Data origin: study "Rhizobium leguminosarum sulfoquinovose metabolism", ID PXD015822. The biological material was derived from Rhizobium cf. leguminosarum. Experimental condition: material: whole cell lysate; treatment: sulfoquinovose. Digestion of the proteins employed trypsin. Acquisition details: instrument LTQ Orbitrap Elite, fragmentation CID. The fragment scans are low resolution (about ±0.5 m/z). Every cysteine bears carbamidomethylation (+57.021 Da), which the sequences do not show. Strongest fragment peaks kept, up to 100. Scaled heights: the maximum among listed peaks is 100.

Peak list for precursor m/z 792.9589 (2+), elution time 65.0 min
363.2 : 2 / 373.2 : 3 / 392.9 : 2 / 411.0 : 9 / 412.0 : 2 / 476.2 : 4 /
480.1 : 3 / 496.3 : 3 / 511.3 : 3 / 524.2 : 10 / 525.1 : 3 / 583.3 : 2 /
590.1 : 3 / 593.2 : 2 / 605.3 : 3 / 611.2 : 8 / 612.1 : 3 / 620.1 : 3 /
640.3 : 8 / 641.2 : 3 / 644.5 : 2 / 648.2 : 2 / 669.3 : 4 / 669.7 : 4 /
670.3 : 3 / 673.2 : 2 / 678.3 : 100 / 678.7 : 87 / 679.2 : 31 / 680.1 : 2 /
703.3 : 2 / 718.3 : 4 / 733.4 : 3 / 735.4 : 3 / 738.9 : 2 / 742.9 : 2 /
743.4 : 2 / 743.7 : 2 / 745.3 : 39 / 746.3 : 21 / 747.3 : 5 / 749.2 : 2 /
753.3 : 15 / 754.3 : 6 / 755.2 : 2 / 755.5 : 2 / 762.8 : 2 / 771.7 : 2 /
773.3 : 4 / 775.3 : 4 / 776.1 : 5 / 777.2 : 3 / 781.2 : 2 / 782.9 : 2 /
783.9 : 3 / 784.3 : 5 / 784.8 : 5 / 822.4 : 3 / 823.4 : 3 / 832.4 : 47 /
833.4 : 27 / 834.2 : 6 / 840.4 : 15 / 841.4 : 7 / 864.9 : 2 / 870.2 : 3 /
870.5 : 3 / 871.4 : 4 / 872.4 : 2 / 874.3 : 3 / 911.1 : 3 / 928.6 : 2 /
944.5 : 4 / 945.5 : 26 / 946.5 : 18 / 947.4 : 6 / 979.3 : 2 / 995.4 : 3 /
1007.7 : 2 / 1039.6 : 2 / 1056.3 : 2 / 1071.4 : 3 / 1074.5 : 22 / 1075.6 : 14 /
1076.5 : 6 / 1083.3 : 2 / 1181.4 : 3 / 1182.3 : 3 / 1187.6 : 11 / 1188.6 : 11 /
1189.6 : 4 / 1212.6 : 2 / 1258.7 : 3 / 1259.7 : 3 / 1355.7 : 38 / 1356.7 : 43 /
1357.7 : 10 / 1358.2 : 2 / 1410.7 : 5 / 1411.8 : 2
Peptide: TKPALELSPFQVVR (99%)
Modifications: none
Calculated monoisotopic mass: 1583.9035 Da
Explained intensity: 52%
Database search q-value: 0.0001
Order not fixed by the main ion series: T1-K2, F10-Q11
Identified fragments: y3 +VVR = 373.2, y5 +FQ = 648.2, y6 +P = 745.3, y7 +S = 832.4, y8 +L = 945.5, y9 +E = 1074.5, y10 +L = 1187.6, y11 +A = 1258.7, y12 +P = 1355.7, y12 2+ = 678.3, b5 = 511.3, b6 +E = 640.3, b7 +L = 753.3, b8 +S = 840.4, b11 +PFQ = 1212.6, b13 +VV = 1410.7, b7-H2O = 735.4, b8-H2O = 822.4, b6 isotope = 641.2, y6 isotope = 746.3, b7 isotope = 754.3, y7 isotope = 833.4, b8 isotope = 841.4, y8 isotope = 946.5, y9 isotope = 1075.6, b13 isotope = 1411.8